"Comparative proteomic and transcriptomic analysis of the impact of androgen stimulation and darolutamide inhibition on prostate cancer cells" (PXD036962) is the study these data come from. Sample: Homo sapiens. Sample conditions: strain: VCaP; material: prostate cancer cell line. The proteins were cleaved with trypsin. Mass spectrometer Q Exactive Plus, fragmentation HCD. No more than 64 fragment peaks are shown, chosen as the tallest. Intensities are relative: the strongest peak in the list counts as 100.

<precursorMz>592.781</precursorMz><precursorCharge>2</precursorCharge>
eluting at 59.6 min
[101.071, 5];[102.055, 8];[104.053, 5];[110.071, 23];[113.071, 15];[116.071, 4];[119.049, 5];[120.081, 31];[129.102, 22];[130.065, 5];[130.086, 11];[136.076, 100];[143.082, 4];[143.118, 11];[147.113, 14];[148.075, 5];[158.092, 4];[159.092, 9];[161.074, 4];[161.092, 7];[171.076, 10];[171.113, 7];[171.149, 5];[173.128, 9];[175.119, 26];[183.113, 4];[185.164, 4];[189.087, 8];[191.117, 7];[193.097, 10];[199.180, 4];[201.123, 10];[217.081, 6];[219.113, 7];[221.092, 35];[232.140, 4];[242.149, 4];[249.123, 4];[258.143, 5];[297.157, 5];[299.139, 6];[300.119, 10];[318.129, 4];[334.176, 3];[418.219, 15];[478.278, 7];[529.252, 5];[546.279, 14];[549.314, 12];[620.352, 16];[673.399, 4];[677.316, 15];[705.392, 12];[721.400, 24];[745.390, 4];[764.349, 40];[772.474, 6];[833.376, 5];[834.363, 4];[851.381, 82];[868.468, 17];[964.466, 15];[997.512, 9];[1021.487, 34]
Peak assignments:
y(1) +R 175.119
y(3) +GW 418.219
y(4) +Q 546.279
y(5) +M 677.316
y(6) +S 764.349
y(7) +S 851.381
y(8) +L 964.466
y(9) +G 1021.487
b(2) +YG 221.092
b(3) +L 334.176
y(1)-NH3 158.092
y(4)-NH3 529.252
y(7)-H2O 833.376
y(7)-NH3 834.363
a(2) 193.097
GL-CO internal 143.118
GL internal 171.113
LS-CO internal 173.128
LS-H2O internal 183.113
LS internal 201.123
GLS internal 258.143
immonium Q 101.071
immonium M 104.053
immonium Y 136.076
immonium W 159.092
Ranking:
1. YGLSSMQGWR - 99%
Calculated monoisotopic mass: 1183.5444 Da
Intensity explained: 57%
Order not shown by the fragments: G8-W9